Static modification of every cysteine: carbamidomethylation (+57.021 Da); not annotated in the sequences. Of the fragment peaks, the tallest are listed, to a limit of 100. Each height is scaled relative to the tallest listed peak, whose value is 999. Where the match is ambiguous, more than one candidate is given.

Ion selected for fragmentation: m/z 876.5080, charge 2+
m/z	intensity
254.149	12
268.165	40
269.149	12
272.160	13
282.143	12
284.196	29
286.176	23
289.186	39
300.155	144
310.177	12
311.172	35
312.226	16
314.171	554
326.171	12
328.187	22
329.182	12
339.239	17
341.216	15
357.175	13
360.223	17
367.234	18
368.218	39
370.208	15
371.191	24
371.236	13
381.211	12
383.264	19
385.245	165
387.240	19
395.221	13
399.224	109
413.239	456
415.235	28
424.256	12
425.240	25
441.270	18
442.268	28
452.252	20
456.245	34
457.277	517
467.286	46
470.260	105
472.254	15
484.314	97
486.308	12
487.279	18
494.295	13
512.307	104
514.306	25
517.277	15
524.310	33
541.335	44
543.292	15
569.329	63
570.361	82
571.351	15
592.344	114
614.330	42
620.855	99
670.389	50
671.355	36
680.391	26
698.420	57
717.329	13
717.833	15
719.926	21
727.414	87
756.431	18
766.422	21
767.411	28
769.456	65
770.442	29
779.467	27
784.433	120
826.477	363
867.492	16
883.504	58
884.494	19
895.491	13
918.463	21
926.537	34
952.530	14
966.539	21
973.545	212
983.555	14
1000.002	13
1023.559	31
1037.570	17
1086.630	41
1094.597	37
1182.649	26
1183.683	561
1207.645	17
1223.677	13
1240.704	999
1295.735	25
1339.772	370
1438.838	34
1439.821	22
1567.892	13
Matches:
- LAEVVGPLFGAQIPAAAK (99%)
Theoretical neutral mass: 1750.9982 Da
Precursor error: +1.9 ppm
Share of listed intensity explained: 81%
Backbone bonds with an ion: 14 of 17
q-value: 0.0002
Peptide ends: one end was not made by the enzyme
Fragment ions: [(289.19, "y3"), (360.22, "y4"), (457.28, "y5"), (570.36, "y6"), (698.42, "y7"), (769.46, "y8"), (826.48, "y9"), (973.55, "y10"), (487.28, "y10^2"), (1086.63, "y11"), (1183.68, "y12"), (592.34, "y12^2"), (1240.70, "y13"), (620.86, "y13^2"), (1339.77, "y14"), (670.39, "y14^2"), (1438.84, "y15"), (719.93, "y15^2"), (1567.89, "y16"), (314.17, "b3"), (413.24, "b4"), (512.31, "b5"), (569.33, "b6"), (779.47, "b8"), (926.54, "b9"), (983.56, "b10"), (1182.65, "b12"), (1295.74, "b13"), (272.16, "y3-17"), (1223.68, "y13-17"), (494.30, "b5-18"), (286.18, "a3"), (385.25, "a4"), (484.31, "a5"), (541.34, "a6"), (254.15, "int VGP"), (268.17, "int GPL"), (282.14, "int AEV-18"), (300.16, "int AEV"), (310.18, "int EVV-18"), (311.17, "int PAAA"), (328.19, "int EVV"), (367.23, "int VGPL"), (370.21, "int GAQI"), (399.22, "int AEVV"), (415.24, "int GPLF"), (614.33, "int PLFGAQ")]

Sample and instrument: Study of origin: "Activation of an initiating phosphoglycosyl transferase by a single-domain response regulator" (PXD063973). Sampled organism(s): Myxococcus xanthus DK 1622. Sample details: strain: DK1622 background; material: cells. The protease used was trypsin. Fragmentation: HCD; instrument: Orbitrap Exploris 480.